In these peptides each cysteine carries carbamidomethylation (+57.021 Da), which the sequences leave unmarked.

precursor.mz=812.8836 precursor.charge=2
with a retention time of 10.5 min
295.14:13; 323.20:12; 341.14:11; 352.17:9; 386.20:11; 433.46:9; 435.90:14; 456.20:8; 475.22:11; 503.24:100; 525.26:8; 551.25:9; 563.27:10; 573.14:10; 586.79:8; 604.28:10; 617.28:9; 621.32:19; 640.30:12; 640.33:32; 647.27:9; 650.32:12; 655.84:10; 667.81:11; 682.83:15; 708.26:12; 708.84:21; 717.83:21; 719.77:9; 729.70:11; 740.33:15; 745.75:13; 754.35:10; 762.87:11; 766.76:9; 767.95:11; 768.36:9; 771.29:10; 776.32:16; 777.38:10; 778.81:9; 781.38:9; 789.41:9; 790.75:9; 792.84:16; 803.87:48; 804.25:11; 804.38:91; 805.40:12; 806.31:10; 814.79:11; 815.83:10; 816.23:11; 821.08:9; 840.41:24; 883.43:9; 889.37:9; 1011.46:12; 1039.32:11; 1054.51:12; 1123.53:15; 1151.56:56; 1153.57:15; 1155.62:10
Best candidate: ESEKPVDSLHPGSATA [0.90]
Modified residues: none | Precursor mass error: -13.2 ppm | Bonds covered: 8 of 15 | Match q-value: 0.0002 | Neutral mass: 1623.753 Da | Peptide ends: one end was not made by the enzyme
Identified fragments:
295.14:13 <n/a>; 323.20:12 <n/a>; 341.14:11 <n/a>; 352.17:9 <n/a>; 386.20:11 <n/a>; 433.46:9 <n/a>; 435.90:14 <n/a>; 456.20:8 <b4-H2O>; 475.22:11 <n/a>; 503.24:100 <y6>; 525.26:8 <n/a>; 551.25:9 <n/a>; 563.27:10 <n/a>; 573.14:10 <n/a>; 586.79:8 <n/a>; 604.28:10 <n/a>; 617.28:9 <n/a>; 621.32:19 <n/a>; 640.30:12 <y7>; 640.33:32 <y13++>; 647.27:9 <n/a>; 650.32:12 <n/a>; 655.84:10 <n/a>; 667.81:11 <n/a>; 682.83:15 <n/a>; 708.26:12 <n/a>; 708.84:21 <b14-H2O++>; 717.83:21 <b14++>; 719.77:9 <n/a>; 729.70:11 <n/a>; 740.33:15 <n/a>; 745.75:13 <n/a>; 754.35:10 <n/a>; 762.87:11 <n/a>; 766.76:9 <n/a>; 767.95:11 <n/a>; 768.36:9 <b15++>; 771.29:10 <n/a>; 776.32:16 <n/a>; 777.38:10 <n/a>; 778.81:9 <n/a>; 781.38:9 <n/a>; 789.41:9 <n/a>; 790.75:9 <n/a>; 792.84:16 <n/a>; 803.87:48 <parent-H2O++>; 804.25:11 <n/a>; 804.38:91 <parent-NH3++>; 805.40:12 <n/a>; 806.31:10 <n/a>; 814.79:11 <n/a>; 815.83:10 <n/a>; 816.23:11 <n/a>; 821.08:9 <n/a>; 840.41:24 <y9>; 883.43:9 <n/a>; 889.37:9 <n/a>; 1011.46:12 <n/a>; 1039.32:11 <n/a>; 1054.51:12 <y11>; 1123.53:15 <n/a>; 1151.56:56 <y12>; 1153.57:15 <n/a>; 1155.62:10 <n/a>

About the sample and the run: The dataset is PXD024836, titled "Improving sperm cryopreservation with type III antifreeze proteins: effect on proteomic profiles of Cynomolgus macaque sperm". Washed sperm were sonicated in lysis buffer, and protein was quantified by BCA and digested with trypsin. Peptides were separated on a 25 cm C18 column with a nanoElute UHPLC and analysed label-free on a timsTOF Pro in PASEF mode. Peptides were produced with trypsin as the protease. For these measurements the instrument was timsTOF Pro.